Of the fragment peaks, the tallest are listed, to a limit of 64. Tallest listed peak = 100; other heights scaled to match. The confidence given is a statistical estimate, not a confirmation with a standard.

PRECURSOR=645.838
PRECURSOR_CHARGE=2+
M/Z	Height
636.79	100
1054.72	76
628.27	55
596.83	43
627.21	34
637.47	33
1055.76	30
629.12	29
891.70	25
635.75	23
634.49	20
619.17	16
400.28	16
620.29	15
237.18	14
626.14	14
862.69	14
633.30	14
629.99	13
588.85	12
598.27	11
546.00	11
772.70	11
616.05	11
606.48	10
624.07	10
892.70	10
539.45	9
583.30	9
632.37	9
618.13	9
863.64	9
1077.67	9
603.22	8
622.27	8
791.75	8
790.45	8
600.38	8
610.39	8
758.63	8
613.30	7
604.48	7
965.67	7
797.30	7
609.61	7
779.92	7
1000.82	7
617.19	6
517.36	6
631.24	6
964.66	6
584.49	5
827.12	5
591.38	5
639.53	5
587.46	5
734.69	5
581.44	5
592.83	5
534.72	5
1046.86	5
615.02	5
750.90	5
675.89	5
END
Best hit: VHYTGTLLDGSK (0.98)
Mods: none
Calculated mass: 1289.6616 Da
Backbone bonds with an ion: 6 of 11
Order taken from the database: V1-H2, G5-T6, L8-D9, G10-K12
Assigned peaks:
| m/z | ion |
|---|---|
| 632.37 | y6 |
| 790.45 | y8 |
| 891.70 | y9 |
| 1054.72 | y10 |
| 237.18 | b2 |
| 400.28 | b3 |
| 772.70 | b7 |
| 1000.82 | b9 |
| 636.79 | precursor-H2O²⁺ |
| 892.70 | y9+i |
| 1055.76 | y10+i |

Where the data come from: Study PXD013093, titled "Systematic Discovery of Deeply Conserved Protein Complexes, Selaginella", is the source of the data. Organism of origin: Selaginella moellendorffii. The sample: run type: fraction series; material: green tissue; extract: native protein extract, size exclusion chromatography; fraction: SEC fraction 12. The peptides come from proteins digested with trypsin. Acquisition instrument: Orbitrap Fusion Lumos. Fragment m/z values are accurate only to about 0.5.